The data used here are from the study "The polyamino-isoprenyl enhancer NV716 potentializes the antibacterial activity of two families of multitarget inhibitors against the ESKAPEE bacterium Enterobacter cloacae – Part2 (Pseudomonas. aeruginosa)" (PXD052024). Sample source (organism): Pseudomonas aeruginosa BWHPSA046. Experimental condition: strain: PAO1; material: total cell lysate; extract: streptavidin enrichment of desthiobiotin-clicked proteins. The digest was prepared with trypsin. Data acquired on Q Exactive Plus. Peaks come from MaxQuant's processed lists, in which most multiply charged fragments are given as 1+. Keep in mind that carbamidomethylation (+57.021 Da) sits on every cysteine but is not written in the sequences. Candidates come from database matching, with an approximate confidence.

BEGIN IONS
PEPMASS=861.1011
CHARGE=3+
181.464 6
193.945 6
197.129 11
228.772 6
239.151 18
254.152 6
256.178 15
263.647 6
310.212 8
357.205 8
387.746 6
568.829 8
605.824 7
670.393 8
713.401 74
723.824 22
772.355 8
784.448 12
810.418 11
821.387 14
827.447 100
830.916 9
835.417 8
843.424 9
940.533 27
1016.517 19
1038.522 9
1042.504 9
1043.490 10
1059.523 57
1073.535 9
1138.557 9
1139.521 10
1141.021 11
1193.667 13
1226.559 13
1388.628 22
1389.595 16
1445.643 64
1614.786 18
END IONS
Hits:
1. VRPGPWDDSGASYGPVINPQAK(+43.01)AR (40%)
2. none of these (60%)
Neutral mass: 2580.281 Da
Peaks accounted for: 197.129 = PV internal, 239.151 = b2-NH3, 254.152 = b5++, 256.178 = b2, 310.212 = PVI internal, 357.205 = y6++, 568.829 = y10++, 713.401 = y6, 810.418 = y7-NH3, 821.387 = b16++, 827.447 = y7, 940.533 = y8, 1193.667 = y11, 1388.628 = b13, 1445.643 = b14